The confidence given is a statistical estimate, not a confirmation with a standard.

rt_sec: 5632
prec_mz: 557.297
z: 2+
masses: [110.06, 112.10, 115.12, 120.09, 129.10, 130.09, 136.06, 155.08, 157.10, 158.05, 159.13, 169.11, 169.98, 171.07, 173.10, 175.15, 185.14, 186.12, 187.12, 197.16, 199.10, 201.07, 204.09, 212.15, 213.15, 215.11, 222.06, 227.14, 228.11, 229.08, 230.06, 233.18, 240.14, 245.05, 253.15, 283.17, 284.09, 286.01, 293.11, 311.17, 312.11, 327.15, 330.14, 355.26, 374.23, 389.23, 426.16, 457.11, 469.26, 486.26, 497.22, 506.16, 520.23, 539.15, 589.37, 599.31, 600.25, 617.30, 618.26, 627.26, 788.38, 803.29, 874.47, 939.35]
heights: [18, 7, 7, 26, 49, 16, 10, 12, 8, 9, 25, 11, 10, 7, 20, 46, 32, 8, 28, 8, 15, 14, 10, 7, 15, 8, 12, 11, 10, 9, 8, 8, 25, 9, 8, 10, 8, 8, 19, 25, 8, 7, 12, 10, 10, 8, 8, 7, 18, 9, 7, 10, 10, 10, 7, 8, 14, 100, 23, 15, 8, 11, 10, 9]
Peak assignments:
mz,ion
112.10,b1
157.10,y1-H2O
158.05,y1-NH3
159.13,imm W
175.15,y1
212.15,a2
222.06,b2-H2O
240.14,b2
283.17,a3
293.11,b3-H2O
311.17,b3
389.23,y3
469.26,a4
497.22,b4
520.23,y4
599.31,y5-H2O
617.30,y5
618.26,y5 isotope
803.29,y6
874.47,y7
939.35,b8
Call: [Gln->pyro-Glu]-QKAWPMTLR (confidence 99%)
Modified residues: cyclisation to pyroglutamate on the N-terminus
Elemental formula: C51H80N14O12S
Monoisotopic mass: 1112.5801 Da
Explained intensity: 42%
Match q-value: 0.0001
Order taken from the database: T7-L8

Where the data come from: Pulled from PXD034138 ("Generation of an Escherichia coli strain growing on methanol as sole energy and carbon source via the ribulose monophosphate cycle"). The origin of the sample is Escherichia coli. Sample conditions: material: cells. The digest was prepared with trypsin. Mass spectrometer: Orbitrap Fusion Lumos. Low-resolution MS/MS; allow 0.5 m/z on fragment masses.